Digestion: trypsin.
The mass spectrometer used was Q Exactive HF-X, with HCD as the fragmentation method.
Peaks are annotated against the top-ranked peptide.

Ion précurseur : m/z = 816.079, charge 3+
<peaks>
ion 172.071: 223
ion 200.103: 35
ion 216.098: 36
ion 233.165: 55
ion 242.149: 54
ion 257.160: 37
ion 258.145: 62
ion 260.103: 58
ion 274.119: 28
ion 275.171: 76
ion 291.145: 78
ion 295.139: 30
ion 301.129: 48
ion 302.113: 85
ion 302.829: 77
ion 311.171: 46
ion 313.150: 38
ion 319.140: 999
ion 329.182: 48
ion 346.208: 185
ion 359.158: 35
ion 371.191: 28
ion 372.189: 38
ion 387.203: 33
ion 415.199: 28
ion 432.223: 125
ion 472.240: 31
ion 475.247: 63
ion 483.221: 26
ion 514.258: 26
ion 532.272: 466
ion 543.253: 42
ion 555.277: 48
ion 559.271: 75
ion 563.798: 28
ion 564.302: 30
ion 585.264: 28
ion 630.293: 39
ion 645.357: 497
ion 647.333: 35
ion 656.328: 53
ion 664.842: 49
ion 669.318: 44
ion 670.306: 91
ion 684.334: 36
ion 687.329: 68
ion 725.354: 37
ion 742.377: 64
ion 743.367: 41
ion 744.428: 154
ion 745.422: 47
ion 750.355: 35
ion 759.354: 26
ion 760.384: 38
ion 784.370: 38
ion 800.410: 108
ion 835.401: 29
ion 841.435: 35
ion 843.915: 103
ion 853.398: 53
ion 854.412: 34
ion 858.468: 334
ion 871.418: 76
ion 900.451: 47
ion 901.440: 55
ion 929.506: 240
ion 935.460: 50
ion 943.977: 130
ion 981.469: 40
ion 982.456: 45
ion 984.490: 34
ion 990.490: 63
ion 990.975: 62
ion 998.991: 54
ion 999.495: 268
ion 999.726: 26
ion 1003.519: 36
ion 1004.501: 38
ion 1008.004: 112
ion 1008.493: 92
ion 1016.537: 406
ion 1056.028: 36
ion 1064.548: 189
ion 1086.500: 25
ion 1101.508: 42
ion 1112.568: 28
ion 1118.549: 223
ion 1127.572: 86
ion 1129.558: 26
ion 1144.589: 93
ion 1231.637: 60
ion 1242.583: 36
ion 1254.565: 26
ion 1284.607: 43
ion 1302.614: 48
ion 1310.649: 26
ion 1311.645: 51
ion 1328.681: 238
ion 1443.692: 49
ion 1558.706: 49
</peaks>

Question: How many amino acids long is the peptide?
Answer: It contains 23 residues.

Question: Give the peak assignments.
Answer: {"275.171": "y(2)", "346.208": "y(3)", "475.247": "y(4)", "532.272": "y(5)", "645.357": "y(6)", "744.428": "y(7)", "858.468": "y(8)", "929.506": "y(9)", "1016.537": "y(10)", "1144.589": "y(11)", "1231.637": "y(12)", "1328.681": "y(13)", "664.842": "y(13)^2", "1443.692": "y(14)", "843.915": "y(16)^2", "900.451": "y(17)^2", "943.977": "y(18)^2", "1008.004": "y(19)^2", "1064.548": "y(20)^2", "172.071": "b(2)", "319.140": "b(3)", "432.223": "b(4)", "1003.519": "b(9)", "1118.549": "b(10)", "1302.614": "b(12)", "759.354": "b(14)^2", "901.440": "b(17)^2", "257.160": "y(2)-18", "258.145": "y(2)-17", "329.182": "y(3)-17", "514.258": "y(5)-18", "841.435": "y(8)-17", "999.495": "y(10)-17", "1127.572": "y(11)-17", "563.798": "y(11)-18^2", "1311.645": "y(13)-17", "656.328": "y(13)-17^2", "835.401": "y(16)-17^2", "935.460": "y(18)-17^2", "998.991": "y(19)-18^2", "1056.028": "y(20)-17^2", "1129.558": "y(21)-17^2", "301.129": "b(3)-18", "302.113": "b(3)-17", "415.199": "b(4)-17", "543.253": "b(5)-17", "630.293": "b(6)-17", "742.377": "b(7)-18", "743.367": "b(7)-17", "1101.508": "b(10)-17", "1284.607": "b(12)-18", "750.355": "b(14)-18^2", "291.145": "a(3)", "200.103": "internal AQ", "216.098": "internal QS", "242.149": "internal IQ", "295.139": "internal PSQ-18", "313.150": "internal PSQ", "359.158": "internal KDD", "371.191": "internal LGEA", "372.189": "internal SANV", "472.240": "internal LKDD", "585.264": "internal PSQSAN", "564.302": "y(11)-18^2 isotope"}

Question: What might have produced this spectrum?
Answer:
* NGFIQSLKDDPSQSANVLGEAQK [99%]

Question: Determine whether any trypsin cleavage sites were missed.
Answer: 1; cleavage was missed after K8.